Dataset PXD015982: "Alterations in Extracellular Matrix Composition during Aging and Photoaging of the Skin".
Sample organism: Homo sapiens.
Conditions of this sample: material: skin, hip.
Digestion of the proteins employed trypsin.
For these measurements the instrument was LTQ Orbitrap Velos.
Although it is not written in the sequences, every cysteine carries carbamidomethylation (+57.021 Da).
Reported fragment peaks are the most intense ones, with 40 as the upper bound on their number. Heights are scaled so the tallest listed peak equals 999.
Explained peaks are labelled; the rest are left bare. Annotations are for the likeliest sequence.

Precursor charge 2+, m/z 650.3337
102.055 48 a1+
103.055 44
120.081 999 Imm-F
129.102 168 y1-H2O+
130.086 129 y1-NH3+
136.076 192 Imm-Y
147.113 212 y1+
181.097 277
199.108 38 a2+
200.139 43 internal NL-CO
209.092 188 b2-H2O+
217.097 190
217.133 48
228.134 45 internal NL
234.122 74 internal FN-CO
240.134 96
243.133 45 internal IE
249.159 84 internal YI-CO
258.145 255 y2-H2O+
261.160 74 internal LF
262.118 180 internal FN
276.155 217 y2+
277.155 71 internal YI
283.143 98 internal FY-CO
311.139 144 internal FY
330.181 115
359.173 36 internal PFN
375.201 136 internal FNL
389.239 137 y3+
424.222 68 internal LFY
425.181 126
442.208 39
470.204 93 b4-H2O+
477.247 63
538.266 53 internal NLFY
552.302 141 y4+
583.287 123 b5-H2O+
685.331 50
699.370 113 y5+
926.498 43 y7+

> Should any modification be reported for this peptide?
No.

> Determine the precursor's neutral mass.
First m/z − 1.00728, then × 2: 1298.653 Da.

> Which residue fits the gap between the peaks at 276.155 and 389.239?
Gap 113.084: leucine or isoleucine (L/I), residue mass 113.084.

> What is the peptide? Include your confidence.
EPFNLFYIEK (confident, 99%)

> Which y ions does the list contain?
y1, y2, y3, y4, y5 and y7.

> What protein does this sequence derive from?
Desmocollin-1 (DSC1, Q08554), residues 180 to 189.

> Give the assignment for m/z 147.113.
m/z 147.113 is labelled y1+, which refers to the last residue (K), charge 1+.